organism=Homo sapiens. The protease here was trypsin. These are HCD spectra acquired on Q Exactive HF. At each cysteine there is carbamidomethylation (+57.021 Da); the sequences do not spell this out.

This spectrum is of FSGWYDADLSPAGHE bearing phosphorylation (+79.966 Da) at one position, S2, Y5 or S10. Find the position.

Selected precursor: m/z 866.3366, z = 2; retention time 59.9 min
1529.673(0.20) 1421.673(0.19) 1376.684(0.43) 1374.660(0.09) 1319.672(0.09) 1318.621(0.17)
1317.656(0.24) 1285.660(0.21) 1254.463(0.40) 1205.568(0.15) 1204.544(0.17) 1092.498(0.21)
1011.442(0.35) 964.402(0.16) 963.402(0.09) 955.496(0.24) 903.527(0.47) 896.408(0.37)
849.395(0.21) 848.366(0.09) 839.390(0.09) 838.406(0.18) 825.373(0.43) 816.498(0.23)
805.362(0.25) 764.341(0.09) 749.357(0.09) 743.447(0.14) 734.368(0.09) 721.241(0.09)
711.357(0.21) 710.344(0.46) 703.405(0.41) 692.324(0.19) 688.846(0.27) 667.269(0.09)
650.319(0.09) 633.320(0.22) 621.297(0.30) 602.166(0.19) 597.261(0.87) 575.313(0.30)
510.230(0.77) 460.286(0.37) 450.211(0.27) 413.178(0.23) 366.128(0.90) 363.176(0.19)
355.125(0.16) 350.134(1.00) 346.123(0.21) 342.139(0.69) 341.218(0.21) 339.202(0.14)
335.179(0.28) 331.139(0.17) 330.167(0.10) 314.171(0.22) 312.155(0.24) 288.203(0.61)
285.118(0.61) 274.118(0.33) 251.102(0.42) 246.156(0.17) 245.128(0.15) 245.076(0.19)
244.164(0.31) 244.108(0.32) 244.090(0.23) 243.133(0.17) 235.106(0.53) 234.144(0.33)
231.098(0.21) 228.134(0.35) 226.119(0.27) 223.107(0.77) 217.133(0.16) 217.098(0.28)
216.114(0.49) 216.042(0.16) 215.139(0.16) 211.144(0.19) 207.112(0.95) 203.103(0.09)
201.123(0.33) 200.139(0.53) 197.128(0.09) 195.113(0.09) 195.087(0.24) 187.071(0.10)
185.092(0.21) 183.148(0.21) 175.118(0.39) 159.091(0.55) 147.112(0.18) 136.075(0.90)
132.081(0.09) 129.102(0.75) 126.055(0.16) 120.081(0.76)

Localized to Y5: FSGWY[+79.9663]DADLSPAGHE. Placement on Y5 fits b2 at 235.106 and y11 at 1254.463; placement on S2 does not. For y6 at 597.261, y7 at 710.344 and y8 at 825.373, Y5 gives a match and placement on S10 gives none.

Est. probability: 99%
Peak identities: 120.081 (F immonium) | 136.075 (Y immonium) | 159.091 (W immonium) | 207.112 (a2) | 216.042 (Y(ph) immonium) | 217.098 (b2-H2O) | 226.119 (internal PAG) | 235.106 (b2) | 274.118 (b3-H2O) | 285.118 (y2) | 331.139 (internal SGW) | 342.139 (y3) | 363.176 (internal PAGH) | 413.178 (y4) | 510.230 (y5) | 597.261 (y6) | 602.166 (internal GWY[+79.9663]D) | 710.344 (y7) | 721.241 (b5) | 825.373 (y8) | 896.408 (y9) | 1011.442 (y10) | 1254.463 (y11)